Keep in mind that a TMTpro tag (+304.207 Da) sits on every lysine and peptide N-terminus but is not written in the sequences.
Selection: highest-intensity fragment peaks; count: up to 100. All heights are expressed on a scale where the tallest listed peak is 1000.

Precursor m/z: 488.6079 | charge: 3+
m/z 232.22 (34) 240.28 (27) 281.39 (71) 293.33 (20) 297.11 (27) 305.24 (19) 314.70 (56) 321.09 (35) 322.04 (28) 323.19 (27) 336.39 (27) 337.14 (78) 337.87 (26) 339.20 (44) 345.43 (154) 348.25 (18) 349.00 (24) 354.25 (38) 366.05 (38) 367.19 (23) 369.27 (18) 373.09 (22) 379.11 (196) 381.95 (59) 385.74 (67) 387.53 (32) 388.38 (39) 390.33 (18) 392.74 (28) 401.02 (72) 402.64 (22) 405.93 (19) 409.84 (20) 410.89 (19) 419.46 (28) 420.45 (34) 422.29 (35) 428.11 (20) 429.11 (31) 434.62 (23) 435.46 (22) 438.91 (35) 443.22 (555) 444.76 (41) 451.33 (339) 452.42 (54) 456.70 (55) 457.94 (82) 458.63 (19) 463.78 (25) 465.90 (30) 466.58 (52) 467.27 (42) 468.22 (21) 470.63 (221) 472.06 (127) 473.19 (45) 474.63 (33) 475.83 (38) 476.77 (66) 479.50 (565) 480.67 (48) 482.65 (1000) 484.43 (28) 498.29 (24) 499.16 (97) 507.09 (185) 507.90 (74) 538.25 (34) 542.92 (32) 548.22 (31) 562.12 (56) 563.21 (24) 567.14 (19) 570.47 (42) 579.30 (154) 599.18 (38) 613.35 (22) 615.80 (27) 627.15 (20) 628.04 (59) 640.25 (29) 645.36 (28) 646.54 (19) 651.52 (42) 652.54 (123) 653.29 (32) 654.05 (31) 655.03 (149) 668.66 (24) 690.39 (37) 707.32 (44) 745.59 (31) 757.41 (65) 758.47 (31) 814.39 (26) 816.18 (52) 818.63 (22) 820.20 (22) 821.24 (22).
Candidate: GHEEQQK
Estimated confidence: 90%
Next best: none
Modifications: only the fixed ones
Formula: C50[13C]14H104N14[15N]4O20
Precursor error: -0.5 ppm
Share of listed intensity explained: 39%
Backbone bonds with an ion: 4 of 6
Taxon: Homo sapiens
Stretches of unproven order: G1-H2
Marked peaks: 451.33 -> y1, 579.30 -> y2, 707.32 -> y3, 499.16 -> b2, 757.41 -> b4, 379.11 -> b4²⁺, 443.22 -> b5²⁺, 507.09 -> b6²⁺, 482.65 -> precursor-H2O³⁺, 452.42 -> y1+i, 758.47 -> b4+i

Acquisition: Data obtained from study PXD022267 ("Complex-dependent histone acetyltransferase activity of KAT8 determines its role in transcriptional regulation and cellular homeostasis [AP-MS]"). Sampled organism(s): Homo sapiens. The sample: strain: THP-1; material: cells, anti-FLAG immunoprecipitate; treatment: anti-FLAG pull-down; mixed bait: parental, FLAG-KANSL2, FLAG-KANSL3, FLAG-KAT8. The protein sample was treated with trypsin for digestion. Instrument = Orbitrap Fusion Lumos; fragmentation = CID. Expect fragment mass errors of up to 0.5 m/z.